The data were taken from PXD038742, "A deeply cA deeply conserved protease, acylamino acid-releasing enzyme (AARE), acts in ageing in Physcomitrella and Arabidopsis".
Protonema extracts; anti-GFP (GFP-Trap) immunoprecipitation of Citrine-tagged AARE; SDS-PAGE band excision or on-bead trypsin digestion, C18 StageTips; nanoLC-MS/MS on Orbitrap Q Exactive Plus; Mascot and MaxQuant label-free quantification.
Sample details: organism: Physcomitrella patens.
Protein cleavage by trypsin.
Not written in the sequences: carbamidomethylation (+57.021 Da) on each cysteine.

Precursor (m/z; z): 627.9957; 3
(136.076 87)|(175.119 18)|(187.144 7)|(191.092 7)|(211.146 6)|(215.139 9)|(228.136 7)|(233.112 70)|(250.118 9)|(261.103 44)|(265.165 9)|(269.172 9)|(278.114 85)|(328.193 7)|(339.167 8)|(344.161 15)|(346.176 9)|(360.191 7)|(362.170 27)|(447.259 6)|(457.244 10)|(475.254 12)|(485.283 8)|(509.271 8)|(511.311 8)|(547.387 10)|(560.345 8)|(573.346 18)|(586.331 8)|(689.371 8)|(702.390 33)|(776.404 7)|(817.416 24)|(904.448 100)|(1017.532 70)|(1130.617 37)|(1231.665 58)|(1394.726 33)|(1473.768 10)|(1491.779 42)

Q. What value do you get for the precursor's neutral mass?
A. The calculation (m/z − 1.00728) × 3 returns 1880.965 Da.

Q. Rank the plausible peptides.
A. YNLPYTLLSDEGNKVR [almost certain]

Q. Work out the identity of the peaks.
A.
175.119 y1 +R
573.346 y5
702.390 y6 +E
817.416 y7 +D
904.448 y8 +S
1017.532 y9 +L
509.271 y9²⁺
1130.617 y10 +L
1231.665 y11 +T
1394.726 y12 +Y
1491.779 y13 +P
278.114 b2 +YN
1473.768 y13-H2O
250.118 a2
187.144 int TL-CO
211.146 int LP
215.139 int TL
228.136 int NL
344.161 int PYT-H2O
362.170 int PYT
475.254 int LPYT
136.076 Imm-Y

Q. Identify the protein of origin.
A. thioredoxin-dependent peroxiredoxin (LOC112277170, A0A2K1IDG0, Physcomitrium patens), residues 154 to 169.

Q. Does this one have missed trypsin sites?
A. 1: after K14.

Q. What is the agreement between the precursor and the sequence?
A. Referenced to the computed m/z of 627.9950, the error is +1.1 ppm.